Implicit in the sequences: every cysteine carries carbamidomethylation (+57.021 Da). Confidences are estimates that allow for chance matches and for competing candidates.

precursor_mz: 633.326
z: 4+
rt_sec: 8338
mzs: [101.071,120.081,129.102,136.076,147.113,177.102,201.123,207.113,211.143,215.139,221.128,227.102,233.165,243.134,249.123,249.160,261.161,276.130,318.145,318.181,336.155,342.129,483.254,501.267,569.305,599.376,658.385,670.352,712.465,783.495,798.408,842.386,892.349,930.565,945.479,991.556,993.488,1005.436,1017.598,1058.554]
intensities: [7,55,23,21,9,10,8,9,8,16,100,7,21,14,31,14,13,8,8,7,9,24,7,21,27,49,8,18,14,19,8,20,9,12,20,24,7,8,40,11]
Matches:
1. GKSEVPEDLAGFIELFQTPSHTK | highly likely, 90%
PTMs: none; Calculated mass: 2529.2751 Da; Protein match: Proliferation marker protein Ki-67 (MKI67, P46013); Organism: Homo sapiens; Observed mass: 2529.275 Da
Marked peaks:
mz,ion
101.071,immonium Q
120.081,immonium F
129.102,y1-H2O
147.113,y1
318.181,internal-GFI
342.129,internal-PED
483.254,y12^3
501.267,b5
569.305,y5
670.352,y6
798.408,y7
842.386,b8
945.479,y8
1058.554,y9

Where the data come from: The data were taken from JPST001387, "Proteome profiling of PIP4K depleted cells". Derived from Homo sapiens. Experimental condition: strain: U2OS; material: cells. Digested with trypsin. Spectra were acquired on Q Exactive.